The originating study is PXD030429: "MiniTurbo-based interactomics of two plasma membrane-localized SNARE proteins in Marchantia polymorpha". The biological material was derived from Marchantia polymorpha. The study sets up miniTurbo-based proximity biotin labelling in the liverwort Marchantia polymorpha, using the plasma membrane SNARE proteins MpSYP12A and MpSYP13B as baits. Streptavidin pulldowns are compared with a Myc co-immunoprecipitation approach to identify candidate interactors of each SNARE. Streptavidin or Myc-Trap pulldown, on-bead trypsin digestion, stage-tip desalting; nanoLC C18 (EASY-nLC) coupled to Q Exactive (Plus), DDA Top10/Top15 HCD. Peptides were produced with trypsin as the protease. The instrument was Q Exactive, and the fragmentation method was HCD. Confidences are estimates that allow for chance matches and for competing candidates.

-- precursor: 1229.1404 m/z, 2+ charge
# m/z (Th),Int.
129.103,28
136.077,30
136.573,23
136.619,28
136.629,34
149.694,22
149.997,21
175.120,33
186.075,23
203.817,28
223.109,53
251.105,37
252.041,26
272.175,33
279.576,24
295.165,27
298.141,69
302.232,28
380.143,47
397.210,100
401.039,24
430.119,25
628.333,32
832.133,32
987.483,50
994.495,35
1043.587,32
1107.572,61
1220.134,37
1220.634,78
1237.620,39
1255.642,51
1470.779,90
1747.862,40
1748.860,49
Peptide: IWSDEEKVHLILTTGGTGFTPR
Estimated confidence: 90%
Modified residues: none
Precursor mass error: -1.5 ppm
Intensity explained: 33%
Measured neutral mass: 2456.266 Da
Peak annotations: 175.120 -> y1; 272.175 -> y2; 994.495 -> y10; 1107.572 -> y11; 1470.779 -> y14; 987.483 -> b8; 1237.620 -> b10; 1220.134 -> precursor-H2O++; 1220.634 -> precursor-NH3++